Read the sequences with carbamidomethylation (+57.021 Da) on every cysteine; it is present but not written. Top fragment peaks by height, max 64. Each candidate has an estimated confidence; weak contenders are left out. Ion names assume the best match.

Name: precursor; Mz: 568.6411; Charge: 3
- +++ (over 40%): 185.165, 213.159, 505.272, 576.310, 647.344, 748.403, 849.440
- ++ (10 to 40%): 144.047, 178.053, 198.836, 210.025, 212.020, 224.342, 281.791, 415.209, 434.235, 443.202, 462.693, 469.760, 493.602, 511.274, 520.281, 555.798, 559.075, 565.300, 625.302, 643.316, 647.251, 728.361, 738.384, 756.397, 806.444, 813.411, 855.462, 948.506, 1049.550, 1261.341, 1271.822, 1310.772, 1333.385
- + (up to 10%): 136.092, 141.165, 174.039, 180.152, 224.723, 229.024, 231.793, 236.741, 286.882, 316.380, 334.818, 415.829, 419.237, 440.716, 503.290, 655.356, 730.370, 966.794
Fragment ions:
m/z 185.165: a(2)+
m/z 576.310: y(6)+
m/z 213.159: b(2)+
m/z 849.440: y(9)+
m/z 647.344: y(7)+
m/z 505.272: y(5)+
m/z 748.403: y(8)+
m/z 434.235: y(4)+
m/z 948.506: y(10)+
m/z 756.397: b(8)+
m/z 738.384: b(8)-H2O+
m/z 855.462: b(9)+
m/z 1049.550: y(11)+
m/z 655.356: b(7)+
m/z 730.370: y(8)-H2O+
Peptide call: VLAGGAWTVTTAAATSAR, very high
PTMs: none
Molecular formula: C74H122N22O24
Precursor error: +0.7 ppm
Matched intensity: 55%
Cleavages seen: 9 of 17
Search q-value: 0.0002
From protein: Large ribosomal subunit protein eL43A (rpl4301, Q9HGL8)
Stretches of unproven order: V1-L2, A3-W7, T15-R18

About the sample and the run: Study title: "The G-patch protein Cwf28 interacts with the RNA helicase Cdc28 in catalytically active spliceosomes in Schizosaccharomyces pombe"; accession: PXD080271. Sample species: Schizosaccharomyces pombe. Sample details: strain: h- cwf28-TAP::KanMX4; genotype: Cwf28 C-terminally TAP-tagged; material: tandem affinity purification eluate from cells; treatment: bait: Cwf28-TAP; medium: YE + 5S, 32 °C; extract: tandem affinity purification, tryptic digest. enzyme=trypsin. The peptide ions were fragmented by HCD; the mass spectrometer was LTQ Orbitrap Elite.